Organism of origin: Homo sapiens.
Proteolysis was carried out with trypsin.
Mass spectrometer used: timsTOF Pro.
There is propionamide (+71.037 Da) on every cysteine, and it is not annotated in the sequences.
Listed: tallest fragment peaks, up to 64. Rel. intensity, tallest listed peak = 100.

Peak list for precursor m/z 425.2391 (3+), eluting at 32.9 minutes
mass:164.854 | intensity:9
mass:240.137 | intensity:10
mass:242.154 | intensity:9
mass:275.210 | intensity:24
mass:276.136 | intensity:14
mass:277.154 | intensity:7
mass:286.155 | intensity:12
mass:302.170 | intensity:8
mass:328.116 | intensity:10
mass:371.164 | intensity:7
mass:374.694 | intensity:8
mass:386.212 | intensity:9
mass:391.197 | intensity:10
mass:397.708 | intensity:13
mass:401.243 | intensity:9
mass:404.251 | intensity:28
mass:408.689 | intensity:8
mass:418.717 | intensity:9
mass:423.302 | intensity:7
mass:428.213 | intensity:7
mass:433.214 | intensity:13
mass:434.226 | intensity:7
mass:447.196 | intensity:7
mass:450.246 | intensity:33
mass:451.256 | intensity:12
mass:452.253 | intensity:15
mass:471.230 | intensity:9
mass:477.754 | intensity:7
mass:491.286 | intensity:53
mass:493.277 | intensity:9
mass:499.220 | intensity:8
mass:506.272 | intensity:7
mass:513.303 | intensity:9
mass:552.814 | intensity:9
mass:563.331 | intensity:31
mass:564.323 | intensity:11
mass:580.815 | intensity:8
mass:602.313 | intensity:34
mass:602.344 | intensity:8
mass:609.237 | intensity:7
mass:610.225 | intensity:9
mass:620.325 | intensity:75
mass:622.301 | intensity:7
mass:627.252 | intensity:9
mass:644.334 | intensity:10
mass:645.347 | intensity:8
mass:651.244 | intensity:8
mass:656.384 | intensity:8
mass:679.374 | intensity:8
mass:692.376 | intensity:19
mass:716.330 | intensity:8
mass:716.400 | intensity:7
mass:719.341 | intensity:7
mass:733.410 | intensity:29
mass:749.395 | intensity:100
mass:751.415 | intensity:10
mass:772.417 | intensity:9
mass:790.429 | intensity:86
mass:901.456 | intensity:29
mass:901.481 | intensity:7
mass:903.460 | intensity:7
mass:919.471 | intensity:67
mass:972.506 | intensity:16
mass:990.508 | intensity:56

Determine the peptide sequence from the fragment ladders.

Precursor m/z 425.2391, charge 3+, neutral mass 1272.695 Da.

y series read C-terminus first; origin at water plus a proton (19.018):
y2 275.210: +256.192 = possibly K + K
y3 404.251: +129.041 = E
y4 491.286: +87.035 = S
y5 620.325: +129.039 = E
y6 733.410: +113.085 = L/I
y7 790.429: +57.019 = G
y8 919.471: +129.042 = E
y9 990.508: +71.037 = A
Going from the last y ion to the whole peptide (MH+): 283.19 = a stretch that the mass alone does not identify

What the steps support is (283.19 Da)AEGLESE(256.192 Da); they leave the rest open. Leu and Ile weigh the same, so both are written L.

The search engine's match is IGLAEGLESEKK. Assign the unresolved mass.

283.19: IGL, 283.190 by calculation
256.192: KK, 256.190 by calculation
Whole peptide: calculated 1272.693 Da, measured 1272.695.

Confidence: very high
Ion assignments: 790.429 y7; 620.325 y5; 919.471 y8; 990.508 y9; 491.286 y4; 602.313 y5-H2O; 733.410 y6; 901.456 y8-H2O; 404.251 y3; 275.210 y2; 972.506 y9-H2O; 772.417 y7-H2O; 580.815 y11++